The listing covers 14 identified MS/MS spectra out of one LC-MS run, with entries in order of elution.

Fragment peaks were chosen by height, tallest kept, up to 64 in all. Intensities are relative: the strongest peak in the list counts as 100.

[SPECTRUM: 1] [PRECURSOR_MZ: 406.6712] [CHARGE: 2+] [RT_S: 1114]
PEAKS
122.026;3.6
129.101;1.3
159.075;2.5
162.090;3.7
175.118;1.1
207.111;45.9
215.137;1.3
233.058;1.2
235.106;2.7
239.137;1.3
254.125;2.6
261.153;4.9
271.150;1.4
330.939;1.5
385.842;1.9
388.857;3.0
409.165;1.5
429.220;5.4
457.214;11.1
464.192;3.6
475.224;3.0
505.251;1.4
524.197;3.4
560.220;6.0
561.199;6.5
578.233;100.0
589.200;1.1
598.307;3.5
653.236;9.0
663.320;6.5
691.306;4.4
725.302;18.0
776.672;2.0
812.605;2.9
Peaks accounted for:
y1 +R	175.118
y3 +QC[+58.0055]	464.192
y5 +GG	578.233
y6 +F	725.302
b2 +SF	235.106
a2	207.111
Best match: SFGGQC[+58.0055]R
Match probability: 90%

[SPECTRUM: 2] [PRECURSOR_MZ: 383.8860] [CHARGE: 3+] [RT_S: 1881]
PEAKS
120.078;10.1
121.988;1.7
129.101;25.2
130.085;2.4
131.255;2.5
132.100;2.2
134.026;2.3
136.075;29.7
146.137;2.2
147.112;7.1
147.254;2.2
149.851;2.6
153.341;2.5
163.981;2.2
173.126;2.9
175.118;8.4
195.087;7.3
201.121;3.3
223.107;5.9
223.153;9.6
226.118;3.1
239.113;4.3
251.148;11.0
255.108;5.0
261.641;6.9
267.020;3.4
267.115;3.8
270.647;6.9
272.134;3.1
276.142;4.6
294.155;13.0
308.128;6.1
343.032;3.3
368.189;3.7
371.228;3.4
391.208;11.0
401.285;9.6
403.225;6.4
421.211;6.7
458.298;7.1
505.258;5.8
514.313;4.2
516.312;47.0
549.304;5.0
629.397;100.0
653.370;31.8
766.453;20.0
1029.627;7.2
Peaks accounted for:
y1 +K	147.112
y2 +C[+58.0055]	308.128
y3 +L	421.211
y4 +K	549.304
b2 +HG	195.087
b3 +V	294.155
b4 +P	391.208
y1-H2O	129.101
y1-NH3	130.085
b3-H2O	276.142
Best match: HGVPPLKLC[+58.0055]K
Match probability: 90%

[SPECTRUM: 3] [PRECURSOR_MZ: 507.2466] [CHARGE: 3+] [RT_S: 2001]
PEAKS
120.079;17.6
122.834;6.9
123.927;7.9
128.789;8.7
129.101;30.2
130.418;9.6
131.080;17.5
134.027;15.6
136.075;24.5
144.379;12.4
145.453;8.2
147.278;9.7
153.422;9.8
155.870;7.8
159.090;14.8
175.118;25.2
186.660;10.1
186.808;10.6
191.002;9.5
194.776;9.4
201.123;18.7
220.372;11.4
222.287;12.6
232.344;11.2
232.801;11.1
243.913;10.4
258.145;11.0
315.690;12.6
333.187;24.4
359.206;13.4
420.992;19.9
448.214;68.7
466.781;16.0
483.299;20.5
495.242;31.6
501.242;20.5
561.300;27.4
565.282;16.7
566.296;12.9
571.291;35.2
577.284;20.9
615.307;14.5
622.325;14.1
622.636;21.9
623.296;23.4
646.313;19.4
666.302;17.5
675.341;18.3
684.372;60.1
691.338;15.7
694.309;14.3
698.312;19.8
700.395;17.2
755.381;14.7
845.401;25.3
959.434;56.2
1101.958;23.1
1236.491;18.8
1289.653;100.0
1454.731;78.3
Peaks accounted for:
y1 +R	175.118
y3 +SA	333.187
y4 +D	448.214
y5 +L	561.300
y6 +N	675.341
b4	483.299
b7 +GSG	684.372
b9 +C[+58.0055]N	959.434
precursor-H2O+++	501.242
int. IGS	258.145
Best match: NRVIGSGC[+58.0055]NLDSAR
Match probability: 90%

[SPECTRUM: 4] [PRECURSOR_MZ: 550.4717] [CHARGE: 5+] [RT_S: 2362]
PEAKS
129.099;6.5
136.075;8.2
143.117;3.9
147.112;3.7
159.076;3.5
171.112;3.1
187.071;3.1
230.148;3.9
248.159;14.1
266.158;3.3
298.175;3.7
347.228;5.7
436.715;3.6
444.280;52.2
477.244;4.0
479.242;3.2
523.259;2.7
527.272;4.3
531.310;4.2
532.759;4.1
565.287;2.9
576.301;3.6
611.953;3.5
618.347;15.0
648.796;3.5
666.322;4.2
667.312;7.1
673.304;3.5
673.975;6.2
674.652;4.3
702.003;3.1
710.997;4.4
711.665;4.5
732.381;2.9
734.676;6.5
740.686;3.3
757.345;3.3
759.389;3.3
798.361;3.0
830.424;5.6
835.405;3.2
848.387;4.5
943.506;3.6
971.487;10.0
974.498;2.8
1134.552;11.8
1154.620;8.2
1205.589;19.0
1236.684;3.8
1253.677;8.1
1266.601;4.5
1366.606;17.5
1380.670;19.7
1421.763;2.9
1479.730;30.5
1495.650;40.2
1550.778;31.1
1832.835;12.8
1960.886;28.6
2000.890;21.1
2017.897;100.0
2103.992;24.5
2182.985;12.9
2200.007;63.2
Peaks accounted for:
y1 +K	147.112
y2 +T	248.159
y3 +V	347.228
y4 +P	444.280
y5 +S	531.310
y5++	266.158
y6 +S	618.347
y11	1154.620
y12 +V	1253.677
b2 +AD	187.071
b7++	436.715
b8 +V	971.487
b9 +Y	1134.552
b10 +A	1205.589
b11 +C[+58.0055]	1366.606
b12 +E	1495.650
b14++ +VT	848.387
b15 +H	1832.835
b16 +Q	1960.886
b17 +G	2017.897
b17+++	673.304
b18+++ +L	710.997
y2-H2O	230.148
b8-H2O++	477.244
b17-NH3	2000.890
b19-H2O	2200.007
a2	159.076
int. GL-CO	143.117
int. GL	171.112
int. PVT	298.175
Imm-Y	136.075
Best match: ADYEKHKVYAC[+58.0055]EVTHQGLSSPVTK
Match probability: 90%

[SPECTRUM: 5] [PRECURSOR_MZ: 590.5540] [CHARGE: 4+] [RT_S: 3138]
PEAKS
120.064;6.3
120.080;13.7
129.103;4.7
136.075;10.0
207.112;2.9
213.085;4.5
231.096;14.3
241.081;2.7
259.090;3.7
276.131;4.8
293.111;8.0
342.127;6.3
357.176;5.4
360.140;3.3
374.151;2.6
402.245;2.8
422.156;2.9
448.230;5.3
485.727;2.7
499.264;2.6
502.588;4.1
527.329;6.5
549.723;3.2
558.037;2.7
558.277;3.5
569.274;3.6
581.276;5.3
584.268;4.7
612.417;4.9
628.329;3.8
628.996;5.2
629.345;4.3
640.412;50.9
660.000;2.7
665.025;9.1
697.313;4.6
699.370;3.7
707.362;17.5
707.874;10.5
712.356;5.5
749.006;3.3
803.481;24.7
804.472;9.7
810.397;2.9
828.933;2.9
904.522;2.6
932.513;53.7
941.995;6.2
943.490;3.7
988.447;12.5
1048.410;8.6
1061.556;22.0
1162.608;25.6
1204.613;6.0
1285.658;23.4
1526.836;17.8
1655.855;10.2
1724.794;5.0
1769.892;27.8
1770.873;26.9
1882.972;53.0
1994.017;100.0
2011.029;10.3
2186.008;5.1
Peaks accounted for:
y9++	558.277
y11 +GL	1285.658
y12++ +Q	707.362
y13 +L	1526.836
y14 +E	1655.855
y15 +N	1769.892
y16 +L	1882.972
y16++	941.995
y16+++	628.329
y17 +Q	2011.029
y8-NH3++	485.727
y17-NH3	1994.017
int. LNE	357.176
Imm-F	120.080
Best match: GGSFQLNELQGLKSC[+58.0055]HTGLRR
Match probability: 90%

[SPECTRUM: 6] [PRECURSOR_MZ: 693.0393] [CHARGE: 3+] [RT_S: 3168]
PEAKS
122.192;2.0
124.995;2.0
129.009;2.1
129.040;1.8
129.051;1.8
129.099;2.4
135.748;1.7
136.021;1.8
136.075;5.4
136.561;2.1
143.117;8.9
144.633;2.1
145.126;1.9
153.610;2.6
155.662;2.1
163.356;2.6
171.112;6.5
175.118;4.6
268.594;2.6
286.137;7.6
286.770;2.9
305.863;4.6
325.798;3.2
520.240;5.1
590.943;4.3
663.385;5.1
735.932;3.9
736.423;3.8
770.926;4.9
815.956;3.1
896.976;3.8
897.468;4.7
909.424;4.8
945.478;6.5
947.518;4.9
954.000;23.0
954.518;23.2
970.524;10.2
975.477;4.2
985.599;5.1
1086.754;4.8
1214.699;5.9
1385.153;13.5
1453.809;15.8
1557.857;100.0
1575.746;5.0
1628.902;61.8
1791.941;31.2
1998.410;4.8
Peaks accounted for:
y1 +R	175.118
y8	985.599
y11 +GTA	1214.699
y13++ +QQ	735.932
y14 +S	1557.857
y15 +A	1628.902
y16 +Y	1791.941
y17++ +D	954.000
b2 +GL	171.112
b3 +D	286.137
b5 +YA	520.240
y12-NH3++	663.385
y13-NH3	1453.809
y14-NH3++	770.926
y17-NH3++	945.478
a2	143.117
Imm-Y	136.075
Best match: GLDYASQQGTAALQKELKR
Match probability: 90%
Precursor mass error: -0.1 ppm
Stretches of unproven order: G1-L2, G9-A11, A12-K18

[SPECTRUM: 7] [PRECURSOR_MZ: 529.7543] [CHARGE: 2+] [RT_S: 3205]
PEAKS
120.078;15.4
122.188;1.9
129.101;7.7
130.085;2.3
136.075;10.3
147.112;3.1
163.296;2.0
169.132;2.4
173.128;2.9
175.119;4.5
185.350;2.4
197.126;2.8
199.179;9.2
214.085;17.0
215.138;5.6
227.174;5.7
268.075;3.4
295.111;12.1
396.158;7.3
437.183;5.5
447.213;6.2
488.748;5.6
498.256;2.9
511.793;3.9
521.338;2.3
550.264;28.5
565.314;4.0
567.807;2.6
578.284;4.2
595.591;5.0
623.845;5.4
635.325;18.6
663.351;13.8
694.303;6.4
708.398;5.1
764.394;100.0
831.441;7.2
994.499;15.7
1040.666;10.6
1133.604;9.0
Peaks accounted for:
y1 +R	175.119
y3 +C[+58.0055]T	437.183
y4 +L	550.264
y5 +I	663.351
y6 +T	764.394
b2 +FM[+15.9949]	295.111
b3 +T	396.158
y7-H2O++	447.213
int. IL-CO	199.179
int. TI	215.138
int. IL	227.174
Imm-F	120.078
Best match: FM[+15.9949]TILC[+58.0055]TR
Match probability: 90%

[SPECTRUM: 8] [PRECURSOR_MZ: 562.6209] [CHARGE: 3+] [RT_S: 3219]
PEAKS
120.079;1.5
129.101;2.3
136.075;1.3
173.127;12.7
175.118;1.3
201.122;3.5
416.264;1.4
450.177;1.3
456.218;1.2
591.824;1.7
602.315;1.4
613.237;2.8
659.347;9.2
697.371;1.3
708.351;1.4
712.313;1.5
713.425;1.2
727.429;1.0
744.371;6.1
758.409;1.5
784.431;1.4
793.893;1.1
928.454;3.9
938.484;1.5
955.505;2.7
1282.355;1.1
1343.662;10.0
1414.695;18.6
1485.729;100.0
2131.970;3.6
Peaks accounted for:
y1 +R	175.118
y8	955.505
y10++ +NL	591.824
y11 +C[+58.0055]	1343.662
y12 +A	1414.695
y13 +A	1485.729
b2 +TV	201.122
y8-NH3	938.484
a2	173.127
Best match: TVAAC[+58.0055]NLPIVRGPC[+58.0055]R
Match probability: 90%

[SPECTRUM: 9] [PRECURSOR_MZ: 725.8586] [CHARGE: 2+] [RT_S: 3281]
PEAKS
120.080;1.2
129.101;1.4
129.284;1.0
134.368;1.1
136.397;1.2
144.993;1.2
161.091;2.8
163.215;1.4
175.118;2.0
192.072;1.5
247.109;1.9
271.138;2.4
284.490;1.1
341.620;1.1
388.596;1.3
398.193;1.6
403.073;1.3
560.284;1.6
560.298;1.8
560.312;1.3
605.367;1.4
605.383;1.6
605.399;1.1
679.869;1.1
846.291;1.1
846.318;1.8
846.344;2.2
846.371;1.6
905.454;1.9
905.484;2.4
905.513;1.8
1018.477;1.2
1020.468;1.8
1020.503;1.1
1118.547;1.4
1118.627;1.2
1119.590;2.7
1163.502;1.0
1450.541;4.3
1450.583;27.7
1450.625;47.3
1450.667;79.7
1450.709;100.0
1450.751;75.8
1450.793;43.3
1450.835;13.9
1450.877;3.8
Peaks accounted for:
y1 +R	175.118
y5	605.383
y9	905.484
y10 +D	1020.503
b8	846.344
b11 +VAF	1163.502
a2	247.109
precursor	1450.709
Imm-F	120.080
Best match: C[+58.0055]LRDGAGDVAFIR
Match probability: 90%

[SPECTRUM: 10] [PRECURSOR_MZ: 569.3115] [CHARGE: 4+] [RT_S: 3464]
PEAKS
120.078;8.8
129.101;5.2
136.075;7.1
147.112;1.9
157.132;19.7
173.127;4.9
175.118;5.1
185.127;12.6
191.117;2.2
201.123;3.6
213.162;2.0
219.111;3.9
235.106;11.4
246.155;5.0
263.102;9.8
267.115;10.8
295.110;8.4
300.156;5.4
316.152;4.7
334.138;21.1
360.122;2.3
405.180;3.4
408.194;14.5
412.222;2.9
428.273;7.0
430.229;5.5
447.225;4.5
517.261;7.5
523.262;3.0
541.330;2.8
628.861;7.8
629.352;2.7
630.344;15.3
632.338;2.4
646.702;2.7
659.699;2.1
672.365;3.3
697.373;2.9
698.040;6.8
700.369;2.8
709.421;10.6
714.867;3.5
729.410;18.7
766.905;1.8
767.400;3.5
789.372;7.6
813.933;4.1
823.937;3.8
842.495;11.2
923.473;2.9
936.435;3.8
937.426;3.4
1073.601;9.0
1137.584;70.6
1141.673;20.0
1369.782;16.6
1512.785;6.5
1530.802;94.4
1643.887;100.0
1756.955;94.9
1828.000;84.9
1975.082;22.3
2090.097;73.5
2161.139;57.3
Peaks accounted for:
y1 +R	175.118
y2 +A	246.155
y6	672.365
y10	1141.673
y11++ +D	628.861
y12 +L	1369.782
y13 +C[+58.0055]	1530.802
y14 +L	1643.887
y15 +L	1756.955
y16 +A	1828.000
y17 +F	1975.082
y18 +D	2090.097
y18+++	697.373
y19 +A	2161.139
b2 +LA	185.127
b3 +D	300.156
b4 +F	447.225
y13-H2O	1512.785
y14-NH3++	813.933
a2	157.132
int. VT-CO	173.127
int. FA-CO	191.117
int. VT	201.123
int. FA	219.111
int. DF-CO	235.106
int. DF	263.102
int. ADF	334.138
Imm-F	120.078
Best match: LADFALLC[+58.0055]LDGKRKPVTEAR
Match probability: 90%

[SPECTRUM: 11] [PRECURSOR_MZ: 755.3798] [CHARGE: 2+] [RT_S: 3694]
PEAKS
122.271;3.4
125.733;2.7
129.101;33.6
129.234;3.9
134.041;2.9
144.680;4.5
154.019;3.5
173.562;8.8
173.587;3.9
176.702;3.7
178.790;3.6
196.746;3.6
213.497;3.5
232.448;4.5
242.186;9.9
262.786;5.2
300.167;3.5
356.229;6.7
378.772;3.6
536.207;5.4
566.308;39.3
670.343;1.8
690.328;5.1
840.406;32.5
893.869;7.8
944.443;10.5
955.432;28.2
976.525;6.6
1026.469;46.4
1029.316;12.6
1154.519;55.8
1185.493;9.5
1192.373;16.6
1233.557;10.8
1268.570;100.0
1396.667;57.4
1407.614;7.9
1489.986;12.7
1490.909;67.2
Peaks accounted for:
y4	566.308
y6 +C[+58.0055]I	840.406
y7 +D	955.432
y8 +A	1026.469
y9 +Q	1154.519
y10 +N	1268.570
y11 +K	1396.667
b2 +IK	242.186
b3 +N	356.229
b6 +QAD	670.343
b8 +C[+58.0055]I	944.443
y11-NH3++	690.328
Best match: IKNQADC[+58.0055]IPFFR
Match probability: 90%

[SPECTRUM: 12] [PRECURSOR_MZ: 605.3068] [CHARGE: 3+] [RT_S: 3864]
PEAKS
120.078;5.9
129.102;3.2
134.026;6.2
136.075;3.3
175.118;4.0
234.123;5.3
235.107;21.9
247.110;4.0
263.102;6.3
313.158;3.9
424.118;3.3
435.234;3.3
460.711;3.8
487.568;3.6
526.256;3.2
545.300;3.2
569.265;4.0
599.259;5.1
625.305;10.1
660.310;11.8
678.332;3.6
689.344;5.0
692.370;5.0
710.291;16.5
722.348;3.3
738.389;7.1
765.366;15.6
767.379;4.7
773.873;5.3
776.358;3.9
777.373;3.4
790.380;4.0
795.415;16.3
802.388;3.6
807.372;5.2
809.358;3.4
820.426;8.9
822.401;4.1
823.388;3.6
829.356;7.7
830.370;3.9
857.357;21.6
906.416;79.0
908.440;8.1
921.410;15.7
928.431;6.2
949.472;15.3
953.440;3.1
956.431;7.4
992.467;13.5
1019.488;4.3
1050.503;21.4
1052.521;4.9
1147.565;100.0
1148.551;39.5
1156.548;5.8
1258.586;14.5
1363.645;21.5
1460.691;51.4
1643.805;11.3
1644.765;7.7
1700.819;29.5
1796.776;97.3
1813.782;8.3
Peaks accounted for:
y1 +R	175.118
y3 +PY	435.234
y5 +NC[+58.0055]	710.291
y6 +V	809.358
y7 +P	906.416
y8 +I	1019.488
y9 +H	1156.548
y12++ +NYL	773.873
y13 +P	1643.805
y13++	822.401
y14 +G	1700.819
b7	795.415
y12-NH3++	765.366
int. PNYLH	625.305
int. PNYLHI	738.389
Imm-Y	136.075
Best match: LGPNYLHIPVNC[+58.0055]PYR
Match probability: 90%

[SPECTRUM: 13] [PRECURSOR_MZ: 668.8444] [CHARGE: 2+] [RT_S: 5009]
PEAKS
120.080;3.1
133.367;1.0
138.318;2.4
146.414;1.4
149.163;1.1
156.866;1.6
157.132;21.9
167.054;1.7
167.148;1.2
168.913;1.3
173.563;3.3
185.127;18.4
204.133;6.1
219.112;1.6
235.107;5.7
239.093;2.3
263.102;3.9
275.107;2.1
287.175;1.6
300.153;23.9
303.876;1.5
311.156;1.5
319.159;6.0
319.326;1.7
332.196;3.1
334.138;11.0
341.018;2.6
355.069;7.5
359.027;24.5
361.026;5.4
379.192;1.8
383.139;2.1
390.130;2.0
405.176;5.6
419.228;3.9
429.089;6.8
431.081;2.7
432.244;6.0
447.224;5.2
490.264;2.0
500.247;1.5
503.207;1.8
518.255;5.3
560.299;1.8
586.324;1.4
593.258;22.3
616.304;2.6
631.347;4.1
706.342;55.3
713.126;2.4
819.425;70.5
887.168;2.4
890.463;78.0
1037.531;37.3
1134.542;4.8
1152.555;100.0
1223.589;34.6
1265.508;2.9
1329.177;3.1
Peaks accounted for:
y2 +GK	204.133
y3 +D	319.159
y4 +L	432.244
y5 +C[+58.0055]	593.258
y6 +L	706.342
y7 +L	819.425
y8 +A	890.463
y9 +F	1037.531
y10 +D	1152.555
y11 +A	1223.589
b2 +LA	185.127
b3 +D	300.153
b4 +F	447.224
b5 +A	518.255
b6 +L	631.347
y10-H2O	1134.542
b5-H2O	500.247
a2	157.132
a4	419.228
a5	490.264
int. FA	219.112
int. DF-CO	235.107
int. DF	263.102
int. LC[+58.0055]	275.107
int. FAL	332.196
int. ADF	334.138
int. C[+58.0055]LD	390.130
int. ADFA	405.176
Imm-F	120.080
Best match: LADFALLC[+58.0055]LDGK
Match probability: 90%

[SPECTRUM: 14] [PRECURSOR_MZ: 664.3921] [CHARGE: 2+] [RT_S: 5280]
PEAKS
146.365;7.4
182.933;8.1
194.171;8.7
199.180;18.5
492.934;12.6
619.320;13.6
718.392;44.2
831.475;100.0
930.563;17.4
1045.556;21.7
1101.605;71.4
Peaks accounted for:
y5	619.320
y6 +V	718.392
y7 +L	831.475
y10 +GNV	1101.605
a2	199.180
Best match: LLGNVLVC[+58.0055]VLAR
Match probability: 90%

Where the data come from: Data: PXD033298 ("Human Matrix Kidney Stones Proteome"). The sample under study is from Homo sapiens. Proteomic characterisation of human kidney matrix stones to describe their protein composition. Three stones from patients with nephrolithiasis were each analysed in up to three technical replicate LC-MS/MS runs, without a comparison group. Sample conditions: material: kidney matrix stone; clinical group: nephrolithiasis; extract: guanidine HCl/EDTA protein extract, tryptic digest. For digestion, trypsin was used. Instrument used: Orbitrap Fusion.